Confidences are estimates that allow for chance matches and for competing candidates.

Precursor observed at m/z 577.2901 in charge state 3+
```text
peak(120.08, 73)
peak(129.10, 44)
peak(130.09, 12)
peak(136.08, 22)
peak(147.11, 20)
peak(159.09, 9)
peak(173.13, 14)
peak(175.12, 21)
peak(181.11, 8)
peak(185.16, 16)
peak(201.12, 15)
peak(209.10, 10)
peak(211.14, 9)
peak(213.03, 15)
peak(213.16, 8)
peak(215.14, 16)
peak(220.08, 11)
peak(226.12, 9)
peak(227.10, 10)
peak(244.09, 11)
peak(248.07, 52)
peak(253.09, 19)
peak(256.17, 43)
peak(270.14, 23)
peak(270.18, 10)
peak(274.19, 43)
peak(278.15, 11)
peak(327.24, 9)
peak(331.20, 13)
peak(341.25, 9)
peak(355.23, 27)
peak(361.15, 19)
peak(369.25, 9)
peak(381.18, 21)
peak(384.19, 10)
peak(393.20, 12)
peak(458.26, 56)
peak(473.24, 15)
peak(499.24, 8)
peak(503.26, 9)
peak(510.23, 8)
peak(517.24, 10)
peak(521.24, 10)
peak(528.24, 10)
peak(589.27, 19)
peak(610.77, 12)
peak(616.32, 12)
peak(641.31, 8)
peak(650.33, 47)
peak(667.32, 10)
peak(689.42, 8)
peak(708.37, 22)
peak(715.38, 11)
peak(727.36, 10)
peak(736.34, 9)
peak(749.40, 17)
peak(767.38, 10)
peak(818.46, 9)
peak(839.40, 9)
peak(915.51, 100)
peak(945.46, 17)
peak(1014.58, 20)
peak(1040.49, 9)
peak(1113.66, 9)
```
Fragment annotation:
- y1, 147.11
- y2, 278.15
- y4, 521.24
- y8, 945.46
- y8(2+), 473.24
- b2, 253.09
- b5, 510.23
- b7(2+), 393.20
- b9(2+), 499.24
- y1-18, 129.10
- y1-17, 130.09
- y6-18, 715.38
- b7-18, 767.38
- b7-18(2+), 384.19
- imm(F), 120.08
Interpretation: HDLSGKFPDIVNEMK (0.99)
Mods: none; Formula: C76H120N20O24S; Theoretical neutral mass: 1728.8505 Da; Error: -1.2 ppm; From protein: Sulfatase N-terminal domain-containing protein (NEMVEDRAFT_v1g174400, A7SUA5); Location: 437-451; Residues the ladder does not order: H1-D2, L3-G5, K6-F7, P8-D9, I10-V11, N12-E13

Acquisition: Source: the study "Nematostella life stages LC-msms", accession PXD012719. organism=Nematostella vectensis. The protease used was trypsin. MS instrument: Q Exactive | fragmentation: HCD.